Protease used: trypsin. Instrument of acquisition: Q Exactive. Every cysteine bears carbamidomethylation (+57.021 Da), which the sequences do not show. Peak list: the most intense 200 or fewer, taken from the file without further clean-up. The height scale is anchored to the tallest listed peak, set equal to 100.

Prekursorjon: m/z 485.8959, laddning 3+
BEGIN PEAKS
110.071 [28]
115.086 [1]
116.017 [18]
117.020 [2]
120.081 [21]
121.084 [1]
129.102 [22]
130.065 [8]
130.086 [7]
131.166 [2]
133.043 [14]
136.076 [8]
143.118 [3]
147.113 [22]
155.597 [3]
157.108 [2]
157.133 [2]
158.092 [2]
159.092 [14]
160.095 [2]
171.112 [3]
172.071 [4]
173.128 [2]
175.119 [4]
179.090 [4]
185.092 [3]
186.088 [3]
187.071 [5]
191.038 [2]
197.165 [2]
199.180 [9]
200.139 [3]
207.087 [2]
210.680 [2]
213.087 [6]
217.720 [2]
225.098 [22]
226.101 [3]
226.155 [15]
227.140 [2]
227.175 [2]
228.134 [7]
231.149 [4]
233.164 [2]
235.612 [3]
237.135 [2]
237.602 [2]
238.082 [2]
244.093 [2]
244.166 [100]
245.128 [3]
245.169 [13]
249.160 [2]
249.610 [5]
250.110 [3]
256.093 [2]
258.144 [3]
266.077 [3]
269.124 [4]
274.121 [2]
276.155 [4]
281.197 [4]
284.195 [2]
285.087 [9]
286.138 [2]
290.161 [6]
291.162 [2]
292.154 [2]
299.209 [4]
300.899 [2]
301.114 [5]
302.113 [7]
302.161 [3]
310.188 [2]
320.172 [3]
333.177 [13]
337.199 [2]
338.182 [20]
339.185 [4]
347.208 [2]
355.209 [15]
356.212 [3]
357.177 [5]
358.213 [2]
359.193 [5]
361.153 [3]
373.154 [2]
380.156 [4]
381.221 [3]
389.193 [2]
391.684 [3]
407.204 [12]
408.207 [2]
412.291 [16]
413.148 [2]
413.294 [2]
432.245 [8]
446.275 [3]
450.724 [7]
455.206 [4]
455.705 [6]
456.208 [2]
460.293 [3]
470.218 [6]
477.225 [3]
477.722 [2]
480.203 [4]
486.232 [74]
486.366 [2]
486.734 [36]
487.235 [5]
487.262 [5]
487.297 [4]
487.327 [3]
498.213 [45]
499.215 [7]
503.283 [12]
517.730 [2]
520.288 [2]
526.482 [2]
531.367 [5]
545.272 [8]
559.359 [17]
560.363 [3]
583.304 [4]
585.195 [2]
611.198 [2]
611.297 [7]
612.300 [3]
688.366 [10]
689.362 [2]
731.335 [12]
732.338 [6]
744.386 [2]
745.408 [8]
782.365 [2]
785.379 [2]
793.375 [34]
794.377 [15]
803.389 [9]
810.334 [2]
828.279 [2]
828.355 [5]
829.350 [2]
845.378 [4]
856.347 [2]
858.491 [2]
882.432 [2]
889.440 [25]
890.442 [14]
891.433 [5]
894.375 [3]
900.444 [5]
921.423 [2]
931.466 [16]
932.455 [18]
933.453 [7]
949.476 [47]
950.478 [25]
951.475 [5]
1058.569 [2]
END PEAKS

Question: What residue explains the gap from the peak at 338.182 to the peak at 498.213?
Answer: The interval measures 160.031 and matches cysteine (C) with carbamidomethylation, residue mass 160.031.

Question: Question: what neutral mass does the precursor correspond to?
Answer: 1454.666 Da. Working: subtract the proton mass 1.00728 from the m/z, then multiply by 3.

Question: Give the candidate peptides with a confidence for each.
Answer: HSICINGEWDPK (0.99)

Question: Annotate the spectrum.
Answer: 244.166 (y2), 498.213 (b4), 110.071 (imm H), 129.102 (y1-H2O), 147.113 (y1), 225.098 (b2), 338.182 (b3), 226.155 (y2-H2O), 159.092 (imm W), 133.043 (imm C(cam)), 245.169 (y2 iso1), 731.335 (y6), 545.272 (y4), 130.086 (y1-NH3), 611.297 (b5), 499.215 (b4 iso1), 732.338 (y6 iso1), 470.218 (a4), 828.355 (y7-NH3), 249.610 (b4++), 359.193 (y3), 301.114 (int(NGE)), 480.203 (b4-H2O), 583.304 (a5), 845.378 (y7), 339.185 (b3 iso1), 320.172 (b3-H2O), 226.101 (b2 iso1), 391.684 (b7++), 361.153 (int(SIC)), 894.375 (b8-NH3), 250.110 (b4++ iso1), 612.300 (b5 iso1), 829.350 (y7-NH3 iso1), 227.140 (y2-NH3), 160.095 (imm W iso1), 373.154 (int(GEW)), 782.365 (b7), 310.188 (a3), 207.087 (b2-H2O)

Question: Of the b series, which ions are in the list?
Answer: b2, b3, b4, b5 and b7.